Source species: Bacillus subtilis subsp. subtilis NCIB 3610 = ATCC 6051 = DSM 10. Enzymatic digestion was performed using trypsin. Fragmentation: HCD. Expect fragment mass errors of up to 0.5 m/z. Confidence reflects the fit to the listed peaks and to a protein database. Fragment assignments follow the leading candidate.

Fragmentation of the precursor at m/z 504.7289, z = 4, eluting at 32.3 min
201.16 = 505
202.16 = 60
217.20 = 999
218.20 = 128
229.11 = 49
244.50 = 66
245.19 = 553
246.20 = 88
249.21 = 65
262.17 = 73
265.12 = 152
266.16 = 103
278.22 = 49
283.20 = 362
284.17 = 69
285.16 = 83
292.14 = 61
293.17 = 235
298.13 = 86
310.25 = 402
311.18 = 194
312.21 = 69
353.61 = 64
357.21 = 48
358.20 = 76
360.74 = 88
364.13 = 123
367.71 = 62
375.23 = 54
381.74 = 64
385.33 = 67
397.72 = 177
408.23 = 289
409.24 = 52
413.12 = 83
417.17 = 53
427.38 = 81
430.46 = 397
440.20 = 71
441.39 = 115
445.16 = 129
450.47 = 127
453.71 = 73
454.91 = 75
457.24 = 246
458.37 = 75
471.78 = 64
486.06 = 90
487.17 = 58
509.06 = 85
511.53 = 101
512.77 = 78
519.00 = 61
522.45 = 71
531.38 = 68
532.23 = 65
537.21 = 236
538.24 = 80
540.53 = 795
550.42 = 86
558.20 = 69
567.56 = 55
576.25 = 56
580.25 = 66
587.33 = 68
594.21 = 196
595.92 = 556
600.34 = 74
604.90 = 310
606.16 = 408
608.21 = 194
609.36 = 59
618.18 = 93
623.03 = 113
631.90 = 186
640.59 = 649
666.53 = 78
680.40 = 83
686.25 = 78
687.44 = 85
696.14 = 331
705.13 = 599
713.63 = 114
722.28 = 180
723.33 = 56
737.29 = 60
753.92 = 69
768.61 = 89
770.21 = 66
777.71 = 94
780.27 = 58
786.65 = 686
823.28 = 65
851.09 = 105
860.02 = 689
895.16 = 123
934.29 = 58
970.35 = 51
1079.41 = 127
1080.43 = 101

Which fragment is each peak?
540.53 = y8²⁺, 860.02 = y13²⁺, 786.65 = y12²⁺, 640.59 = y10²⁺, 705.13 = y11²⁺, 201.16 = b2, 606.16 = y14³⁺, 310.25 = y2, 430.46 = y6²⁺, 604.90 = y9²⁺, 457.24 = y3, 293.17 = y2-NH3, 594.21 = y4, 608.21 = b5, 722.28 = y5, 445.16 = b4, 1079.41 = y8, 1080.43 = y8 iso1, 360.74 = y8³⁺, 298.13 = b3, 458.37 = y3 iso1, 440.20 = y3-NH3, 292.14 = y2-H2O, 737.29 = b6, 609.36 = b5 iso1, 723.33 = y5 iso1, 576.25 = y4-H2O

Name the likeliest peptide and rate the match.
AEPFYEAEGYHQHFYK (confidence 99%)

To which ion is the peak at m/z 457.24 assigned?
What appears at m/z 457.24 is y3, namely the last 3 residues (FYK), charge 1+.

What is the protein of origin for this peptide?
Peptide methionine sulfoxide reductase MsrA (msrA, P54154), residues 136 to 151.

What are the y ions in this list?
y2, y3, y4, y5, y6, y8, y9, y10, y11, y12, y13 and y14.